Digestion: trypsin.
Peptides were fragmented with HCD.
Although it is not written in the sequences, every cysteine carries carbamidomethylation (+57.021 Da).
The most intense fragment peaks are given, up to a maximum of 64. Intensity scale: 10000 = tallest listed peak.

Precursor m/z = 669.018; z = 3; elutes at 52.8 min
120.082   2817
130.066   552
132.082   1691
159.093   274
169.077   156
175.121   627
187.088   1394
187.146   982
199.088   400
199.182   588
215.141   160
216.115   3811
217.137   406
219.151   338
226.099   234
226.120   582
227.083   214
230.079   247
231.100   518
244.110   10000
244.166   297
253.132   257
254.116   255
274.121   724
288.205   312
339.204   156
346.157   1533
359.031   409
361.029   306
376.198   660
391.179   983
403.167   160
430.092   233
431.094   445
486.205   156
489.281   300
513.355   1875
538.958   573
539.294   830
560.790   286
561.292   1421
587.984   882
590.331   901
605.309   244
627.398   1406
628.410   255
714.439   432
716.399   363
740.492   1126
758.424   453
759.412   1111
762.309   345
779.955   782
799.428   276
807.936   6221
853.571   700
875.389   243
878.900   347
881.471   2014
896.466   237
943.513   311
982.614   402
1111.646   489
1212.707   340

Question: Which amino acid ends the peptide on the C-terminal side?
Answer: Arginine [R].

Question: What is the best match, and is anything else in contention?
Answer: GWFPSSMTEEILNPKIR
Confidence: very high, 99%

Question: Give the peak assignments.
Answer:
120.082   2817 immonium F
130.066   552 ?
132.082   1691 ?
159.093   274 immonium W
169.077   156 ?
175.121   627 y1
187.088   1394 ?
187.146   982 ?
199.088   400 ?
199.182   588 ?
215.141   160 ?
216.115   3811 a2
217.137   406 ?
219.151   338 ?
226.099   234 b2-H2O
226.120   582 ?
227.083   214 ?
230.079   247 ?
231.100   518 internal-TE
244.110   10000 b2
244.166   297 ?
253.132   257 ?
254.116   255 ?
274.121   724 ?
288.205   312 y2
339.204   156 ?
346.157   1533 ?
359.031   409 ?
361.029   306 ?
376.198   660 ?
391.179   983 b3
403.167   160 internal-PSSM
430.092   233 ?
431.094   445 ?
486.205   156 ?
489.281   300 ?
513.355   1875 y4
538.958   573 y14+++
539.294   830 y14+++ isotope
560.790   286 ?
561.292   1421 ?
587.984   882 y15+++
590.331   901 ?
605.309   244 ?
627.398   1406 y5
628.410   255 ?
714.439   432 ?
716.399   363 ?
740.492   1126 ?
758.424   453 ?
759.412   1111 y13++
762.309   345 ?
779.955   782 ?
799.428   276 y14-NH3++
807.936   6221 y14++
853.571   700 y7
875.389   243 ?
878.900   347 ?
881.471   2014 y15++
896.466   237 ?
943.513   311 ?
982.614   402 y8
1111.646   489 ?
1212.707   340 y10